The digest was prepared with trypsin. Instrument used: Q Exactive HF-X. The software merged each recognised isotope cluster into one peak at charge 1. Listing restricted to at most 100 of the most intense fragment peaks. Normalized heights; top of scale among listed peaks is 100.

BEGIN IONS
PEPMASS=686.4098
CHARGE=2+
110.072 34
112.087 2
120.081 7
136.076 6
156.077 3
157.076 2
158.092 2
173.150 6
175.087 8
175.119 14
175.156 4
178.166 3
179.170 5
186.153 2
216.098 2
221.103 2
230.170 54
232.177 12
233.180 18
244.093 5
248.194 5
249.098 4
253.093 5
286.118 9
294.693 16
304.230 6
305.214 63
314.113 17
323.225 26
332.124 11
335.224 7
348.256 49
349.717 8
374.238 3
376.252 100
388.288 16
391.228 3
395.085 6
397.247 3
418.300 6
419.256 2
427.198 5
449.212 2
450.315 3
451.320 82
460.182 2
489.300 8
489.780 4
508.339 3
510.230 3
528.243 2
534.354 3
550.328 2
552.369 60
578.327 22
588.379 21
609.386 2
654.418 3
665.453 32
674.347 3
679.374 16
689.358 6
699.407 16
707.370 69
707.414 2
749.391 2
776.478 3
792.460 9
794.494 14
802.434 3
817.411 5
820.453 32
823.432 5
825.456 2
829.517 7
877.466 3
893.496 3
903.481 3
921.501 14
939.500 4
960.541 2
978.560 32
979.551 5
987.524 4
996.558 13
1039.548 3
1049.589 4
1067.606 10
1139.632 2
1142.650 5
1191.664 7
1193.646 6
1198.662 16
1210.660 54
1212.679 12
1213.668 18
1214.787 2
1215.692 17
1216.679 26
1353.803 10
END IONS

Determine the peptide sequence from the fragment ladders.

The neutral mass of the precursor (m/z 686.4098, 2+) is 1370.805 Da.

From a start of water plus a proton (19.018), the y ions read from the C-terminal end:
y1 451.320: +432.302 = K(+304.21)
y2 552.369: +101.049 = T
y3 699.407: +147.038 = M(+15.99)
y? 996.558: +297.151 = a gap, not read here
Mass difference, last y ion to MH+: 375.25 = A with the terminal +304.21

b series, N-terminal residue first, counted from a proton (1.007):
b1 376.252: +375.245 = A with the terminal +304.21
b2 489.300: +113.048 = P(+15.99)
b? 820.453: +331.153 = a gap, not read here
b? 921.501: +101.048 = T
Delta mass, final b ion to full peptide (MH+ minus water): 432.30 = K(+304.21)

From b 489.300, y 699.407 and the neutral mass: 184.11 = maybe A + L/I; order not shown

From these steps alone: (+304.21)-AP(+15.99)(184.11 Da)M(+15.99)TK(+304.21).

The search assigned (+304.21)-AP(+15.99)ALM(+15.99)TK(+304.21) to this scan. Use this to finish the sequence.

AL accounts for the 184.11 gap (calc. 184.121).
Peptide mass: 1370.809 Da (calculated).

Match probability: 90%
Assignments: y1 (451.320); y2 (552.369); y3 (699.407); y6 (996.558); b1 (376.252); b2 (489.300); b5 (820.453); b6 (921.501); y2-H2O (534.354); y6-H2O (978.560); y6-NH3 (979.551); y6-H2O++ (489.780); b6-H2O (903.481); a1 (348.256); a5 (792.460); cleaved tag (305.214)